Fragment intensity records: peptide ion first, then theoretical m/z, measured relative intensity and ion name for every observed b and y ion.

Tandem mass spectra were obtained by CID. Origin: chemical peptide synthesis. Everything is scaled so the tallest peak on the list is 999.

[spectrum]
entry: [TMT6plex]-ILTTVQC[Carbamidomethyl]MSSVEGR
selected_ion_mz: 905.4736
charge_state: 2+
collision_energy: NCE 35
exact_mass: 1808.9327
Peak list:
343.254 589 "b1";
361.183 60 "y3";
456.338 519 "b2";
460.251 40 "y4";
547.283 110 "y5";
557.386 360 "b3";
634.315 170 "y6";
658.434 430 "b4";
757.502 430 "b5";
765.356 190 "y7";
885.561 390 "b6";
925.387 350 "y8";
1045.591 210 "b7";
1053.445 629 "y9";
1152.514 470 "y10";
1176.632 130 "b8";
1253.561 579 "y11";
1263.664 150 "b9";
1350.696 60 "b10";
1354.609 829 "y12";
1449.764 100 "b11";
1467.693 999 "y13";
1578.807 210 "b12";
1635.828 80 "b13"

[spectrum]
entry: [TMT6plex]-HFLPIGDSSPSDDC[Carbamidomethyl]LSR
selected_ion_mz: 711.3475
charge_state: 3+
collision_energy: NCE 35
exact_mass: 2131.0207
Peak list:
262.151 38 "y2";
314.194 38 "b3^2+";
362.721 75 "b4^2+";
367.229 38 "b1";
375.235 38 "y3";
383.163 94 "y6^2+";
419.263 94 "b5^2+";
426.679 19 "y7^2+";
447.774 57 "b6^2+";
475.206 584 "y8^2+";
505.287 302 "b7^2+";
514.298 75 "b2";
518.722 132 "y9^2+";
535.266 113 "y4";
548.803 339 "b8^2+";
562.238 57 "y10^2+";
592.319 415 "b9^2+";
619.751 113 "y11^2+";
627.382 641 "b3";
640.845 113 "b10^2+";
648.262 189 "y12^2+";
650.293 132 "y5";
684.361 339 "b11^2+";
704.804 19 "y13^2+";
724.434 94 "b4";
741.875 151 "b12^2+";
753.330 584 "y14^2+";
765.320 170 "y6";
799.388 75 "b13^2+";
809.872 75 "y15^2+";
837.518 170 "b5";
852.352 132 "y7";
879.404 151 "b14^2+";
883.407 38 "y16^2+";
894.540 170 "b6";
935.946 94 "b15^2+";
949.404 999 "y8";
979.462 302 "b16^2+";
1009.567 94 "b7";
1036.436 151 "y9";
1096.599 57 "b8";
1123.468 38 "y10";
1183.631 151 "b9";
1238.495 38 "y11";
1295.517 38 "y12"

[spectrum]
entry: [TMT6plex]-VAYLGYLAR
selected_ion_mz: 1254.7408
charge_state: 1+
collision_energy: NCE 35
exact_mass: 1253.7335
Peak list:
400.276 150 "b2";
522.303 10 "y4";
563.339 430 "b3";
579.325 40 "y5";
676.423 440 "b4";
692.409 40 "y6";
733.445 569 "b5";
855.472 50 "y7";
896.508 999 "b6";
926.509 50 "y8";
1009.592 999 "b7";
1080.629 879 "b8"

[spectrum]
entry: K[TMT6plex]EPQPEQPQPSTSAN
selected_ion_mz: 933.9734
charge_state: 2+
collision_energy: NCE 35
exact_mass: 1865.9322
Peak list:
487.308 266 "b2";
533.790 17 "b7^2+";
576.262 566 "y6";
582.317 50 "b8^2+";
584.361 17 "b3";
646.346 100 "b9^2+";
694.872 83 "b10^2+";
704.321 33 "y7";
712.419 799 "b4";
738.388 117 "b11^2+";
788.912 283 "b12^2+";
801.374 716 "y8";
809.472 133 "b5";
832.428 433 "b13^2+";
867.947 649 "b14^2+";
938.514 100 "b6";
1066.573 999 "b7";
1155.528 333 "y11";
1163.626 67 "b8";
1291.684 633 "b9";
1380.639 117 "y13";
1509.682 17 "y14"

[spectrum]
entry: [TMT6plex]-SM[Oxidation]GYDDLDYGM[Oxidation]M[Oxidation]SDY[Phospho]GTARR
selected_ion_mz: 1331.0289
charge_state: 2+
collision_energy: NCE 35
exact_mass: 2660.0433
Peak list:
684.322 10 "b4";
799.349 190 "b5";
803.356 180 "y6";
874.344 10 "y14^2+";
914.376 180 "b6";
1005.415 10 "y8";
1027.460 40 "b7";
1142.487 500 "b8";
1152.450 20 "y9";
1172.931 20 "y19^2+";
1243.973 10 "b19^2+";
1299.486 999 "y10";
1305.551 20 "b9";
1356.507 10 "y11";
1362.572 10 "b10";
1519.571 310 "y12";
1634.598 10 "y13";
1747.682 90 "y14";
1858.702 110 "b14";
1862.708 80 "y15"